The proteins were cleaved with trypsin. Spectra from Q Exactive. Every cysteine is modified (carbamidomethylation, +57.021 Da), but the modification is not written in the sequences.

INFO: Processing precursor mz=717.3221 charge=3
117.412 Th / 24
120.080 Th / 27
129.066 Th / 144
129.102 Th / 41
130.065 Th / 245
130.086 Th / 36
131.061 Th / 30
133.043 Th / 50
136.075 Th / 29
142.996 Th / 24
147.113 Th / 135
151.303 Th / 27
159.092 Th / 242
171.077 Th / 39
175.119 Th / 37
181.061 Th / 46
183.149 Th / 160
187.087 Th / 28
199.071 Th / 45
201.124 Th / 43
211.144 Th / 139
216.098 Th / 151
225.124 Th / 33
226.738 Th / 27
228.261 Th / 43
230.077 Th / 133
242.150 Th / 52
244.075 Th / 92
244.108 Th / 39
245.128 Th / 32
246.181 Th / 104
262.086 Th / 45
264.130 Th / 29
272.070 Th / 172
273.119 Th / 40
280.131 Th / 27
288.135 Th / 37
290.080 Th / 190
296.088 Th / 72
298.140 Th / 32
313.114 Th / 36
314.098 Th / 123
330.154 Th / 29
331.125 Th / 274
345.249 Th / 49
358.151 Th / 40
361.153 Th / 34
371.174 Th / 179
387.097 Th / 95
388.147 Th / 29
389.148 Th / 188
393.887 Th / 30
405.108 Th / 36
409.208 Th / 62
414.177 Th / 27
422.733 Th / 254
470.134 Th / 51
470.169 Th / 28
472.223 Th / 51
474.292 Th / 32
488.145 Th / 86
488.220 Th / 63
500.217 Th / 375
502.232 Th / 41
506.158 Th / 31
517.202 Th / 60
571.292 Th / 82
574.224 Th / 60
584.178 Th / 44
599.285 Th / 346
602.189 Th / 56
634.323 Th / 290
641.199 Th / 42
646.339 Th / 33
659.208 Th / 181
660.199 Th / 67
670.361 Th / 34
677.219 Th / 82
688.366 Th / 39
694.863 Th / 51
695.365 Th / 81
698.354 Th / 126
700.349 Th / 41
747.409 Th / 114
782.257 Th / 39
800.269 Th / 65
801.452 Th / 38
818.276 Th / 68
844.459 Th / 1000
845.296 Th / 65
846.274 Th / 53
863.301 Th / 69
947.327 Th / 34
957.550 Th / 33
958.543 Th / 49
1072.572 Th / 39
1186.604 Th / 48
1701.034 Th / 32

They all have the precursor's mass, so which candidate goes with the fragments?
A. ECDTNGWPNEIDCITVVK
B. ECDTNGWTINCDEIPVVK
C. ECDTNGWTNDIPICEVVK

C; ECDTNGWTNDIPICEVVK. Matches among the b and y ions: 8 for A, 9 for B and 16 for C.

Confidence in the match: confident, 99%
Peak assignments: 129.102 = y1-H2O | 130.086 = y1-NH3 | 133.043 = imm. C(cam) | 147.113 = y1 | 159.092 = imm. W | 183.149 = int(IP-CO) | 211.144 = int(IP) | 216.098 = int(TN) | 230.077 = int(ND) | 244.108 = int(GW) | 246.181 = y2 | 262.086 = a2 | 272.070 = b2-H2O | 273.119 = int(TNG) | 288.135 = int(WT) | 290.080 = b2 | 313.114 = int(DTN-H2O) | 331.125 = int(DTN) | 345.249 = y3 | 358.151 = int(NGW) | 371.174 = int(PIC) | 387.097 = b3-H2O | 388.147 = int(DTNG) | 389.148 = int(CEV) | 405.108 = b3 | 422.733 = y7 2+ | 474.292 = y4 | 488.145 = b4-H2O | 488.220 = int(CEVV) | 500.217 = int(PICE) | 502.232 = int(ICEV) | 506.158 = b4 | 517.202 = int(WTND) | 599.285 = int(PICEV) | 602.189 = b5-H2O | 634.323 = y5 | 659.208 = b6-H2O | 660.199 = b6-NH3 | 677.219 = b6 | 698.354 = int(PICEVV) | 747.409 = y6 | 844.459 = y7 | 845.296 = b7-H2O | 846.274 = b7-NH3 | 863.301 = b7 | 947.327 = b8-NH3 | 957.550 = y8 | 1072.572 = y9 | 1186.604 = y10